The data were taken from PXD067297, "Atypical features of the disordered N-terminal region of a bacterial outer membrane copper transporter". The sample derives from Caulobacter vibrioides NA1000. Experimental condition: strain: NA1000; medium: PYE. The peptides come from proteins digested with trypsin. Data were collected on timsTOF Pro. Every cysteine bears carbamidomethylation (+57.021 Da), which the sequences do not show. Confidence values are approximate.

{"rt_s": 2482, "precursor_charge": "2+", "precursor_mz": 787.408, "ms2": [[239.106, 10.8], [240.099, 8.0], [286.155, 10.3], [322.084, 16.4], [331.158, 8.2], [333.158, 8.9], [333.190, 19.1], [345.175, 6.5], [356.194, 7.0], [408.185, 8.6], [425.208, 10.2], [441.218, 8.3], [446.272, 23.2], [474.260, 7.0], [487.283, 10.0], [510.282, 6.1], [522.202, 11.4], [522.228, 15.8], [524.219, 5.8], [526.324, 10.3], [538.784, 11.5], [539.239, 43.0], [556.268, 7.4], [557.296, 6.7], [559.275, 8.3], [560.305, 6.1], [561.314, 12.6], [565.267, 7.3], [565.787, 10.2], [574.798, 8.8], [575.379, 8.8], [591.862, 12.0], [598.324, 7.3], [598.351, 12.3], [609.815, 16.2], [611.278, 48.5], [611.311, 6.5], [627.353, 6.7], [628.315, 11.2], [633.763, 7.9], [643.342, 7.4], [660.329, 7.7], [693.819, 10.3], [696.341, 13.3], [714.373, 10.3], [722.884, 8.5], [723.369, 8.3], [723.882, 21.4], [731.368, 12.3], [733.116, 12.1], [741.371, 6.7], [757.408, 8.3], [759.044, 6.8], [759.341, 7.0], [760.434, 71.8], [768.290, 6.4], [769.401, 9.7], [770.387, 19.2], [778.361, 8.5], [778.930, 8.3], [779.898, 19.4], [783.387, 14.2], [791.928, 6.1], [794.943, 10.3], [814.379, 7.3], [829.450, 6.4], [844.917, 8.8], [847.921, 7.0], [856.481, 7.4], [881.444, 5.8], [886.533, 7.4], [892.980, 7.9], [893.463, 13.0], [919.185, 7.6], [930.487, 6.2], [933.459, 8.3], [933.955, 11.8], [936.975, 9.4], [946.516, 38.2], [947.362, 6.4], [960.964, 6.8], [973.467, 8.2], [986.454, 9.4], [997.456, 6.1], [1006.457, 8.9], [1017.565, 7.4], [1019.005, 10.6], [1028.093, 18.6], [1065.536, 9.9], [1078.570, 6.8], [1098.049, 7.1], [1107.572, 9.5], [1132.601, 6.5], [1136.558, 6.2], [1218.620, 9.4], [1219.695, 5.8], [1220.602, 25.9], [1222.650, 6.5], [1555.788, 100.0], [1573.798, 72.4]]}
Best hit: QQVSNAWSNLLASR
Conf.: secure, 99%
Modified residues: none | Elemental formula: C67H108N22O22 | Intensity explained: 24% | Bond coverage: 7 of 13 | Taxon: Caulobacter vibrioides
Explained peaks: 240.099 b2-NH3 | 333.190 y3 | 356.194 b3 | 425.208 b4-H2O | 446.272 y4 | 557.296 y10-H2O²⁺ | 609.815 y11²⁺ | 611.278 b6-NH3 | 628.315 b6 | 714.373 y13-H2O²⁺ | 723.369 y13²⁺ | 760.434 y7 | 814.379 b7 | 946.516 y8 | 997.456 b9-H2O | 1017.565 y9 | 1218.620 y11